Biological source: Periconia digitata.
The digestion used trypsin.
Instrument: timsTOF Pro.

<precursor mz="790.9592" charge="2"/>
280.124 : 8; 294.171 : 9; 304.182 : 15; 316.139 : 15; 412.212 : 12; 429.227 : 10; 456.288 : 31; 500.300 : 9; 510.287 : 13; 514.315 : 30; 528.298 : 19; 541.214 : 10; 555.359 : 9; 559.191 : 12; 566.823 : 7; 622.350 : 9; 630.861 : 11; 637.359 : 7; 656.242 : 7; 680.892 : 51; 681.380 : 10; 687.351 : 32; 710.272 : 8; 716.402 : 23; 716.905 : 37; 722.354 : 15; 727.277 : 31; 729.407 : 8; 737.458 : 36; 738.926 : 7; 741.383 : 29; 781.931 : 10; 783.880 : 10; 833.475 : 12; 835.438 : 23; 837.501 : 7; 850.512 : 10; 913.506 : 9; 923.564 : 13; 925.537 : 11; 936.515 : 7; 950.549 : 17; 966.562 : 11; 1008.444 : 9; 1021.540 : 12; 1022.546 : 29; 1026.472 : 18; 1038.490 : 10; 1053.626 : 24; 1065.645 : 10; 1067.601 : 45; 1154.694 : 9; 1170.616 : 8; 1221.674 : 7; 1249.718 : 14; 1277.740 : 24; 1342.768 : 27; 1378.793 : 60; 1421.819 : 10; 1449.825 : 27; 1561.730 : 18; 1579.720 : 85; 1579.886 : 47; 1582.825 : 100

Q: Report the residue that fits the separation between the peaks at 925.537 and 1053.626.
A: Gap of 128.089 observed, consistent with residue mass 128.095 for lysine (K).

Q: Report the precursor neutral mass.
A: The value is 1579.904 Da, the product of (m/z − 1.00728) and 2.

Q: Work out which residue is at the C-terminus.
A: Leucine or isoleucine, i.e. L/I.

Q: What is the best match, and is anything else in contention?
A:
#1 ESVLVKPVNTPITAL 0.99

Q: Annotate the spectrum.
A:
304.182 → y3
514.315 → y5
729.407 → y7
925.537 → y9
1053.626 → y10
429.227 → b4
528.298 → b5
966.562 → b9
1067.601 → b10
1277.740 → b12
1378.793 → b13
1449.825 → b14
510.287 → b5-18
630.861 → b12-17^2
680.892 → b13-18^2
681.380 → b13-17^2
716.402 → b14-18^2
716.905 → b14-17^2
1421.819 → a14
622.350 → int(PVNTPI)

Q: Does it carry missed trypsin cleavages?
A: No, none.

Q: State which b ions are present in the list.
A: b4, b5, b9, b10, b12, b13 and b14.